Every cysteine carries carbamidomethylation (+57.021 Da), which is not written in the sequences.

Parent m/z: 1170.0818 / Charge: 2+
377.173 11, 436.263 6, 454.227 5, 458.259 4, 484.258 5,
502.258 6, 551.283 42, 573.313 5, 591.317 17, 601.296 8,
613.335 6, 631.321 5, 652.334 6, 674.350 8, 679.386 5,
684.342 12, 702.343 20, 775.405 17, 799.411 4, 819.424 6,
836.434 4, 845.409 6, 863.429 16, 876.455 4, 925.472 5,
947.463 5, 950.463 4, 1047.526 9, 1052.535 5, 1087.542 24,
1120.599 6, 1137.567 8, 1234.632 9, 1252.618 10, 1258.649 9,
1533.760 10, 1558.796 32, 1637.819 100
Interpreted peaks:
591.32: y6
775.41: y8
876.46: y9
1087.54: y11
1637.82: y16
454.23: b5
601.30: b6
702.34: b7
799.41: b8
1252.62: b12
573.31: y6-H2O
684.34: b7-H2O
1234.63: b12-H2O
674.35: a7
551.28: internal-PPQLD
613.34: internal-PSPIFA
Sequences that fit:
  EAPVGFTPPQLDPNTPSPIFAGS: probable
Modifications: none; Elemental formula: C107H159N25O34; Calculated mass: 2338.1481 Da; Mass error: +0.4 ppm; Intensity explained: 63%; Cleavages seen: 8 of 22; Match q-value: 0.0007; Measured neutral mass: 2338.149 Da; Specificity: one end was not made by the enzyme; Order not fixed by the main ion series: E1-G5, P9-D12, P13-N14, P16-S17, P18-S23

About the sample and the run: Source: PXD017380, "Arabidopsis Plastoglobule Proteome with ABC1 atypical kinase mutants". Organism of origin: Arabidopsis thaliana. The sample: strain: Col-0; time: 2.5 weeks growth; medium: soil, 16 hour photoperiod. Digestion of the proteins employed trypsin. The measurements were made on Q Exactive.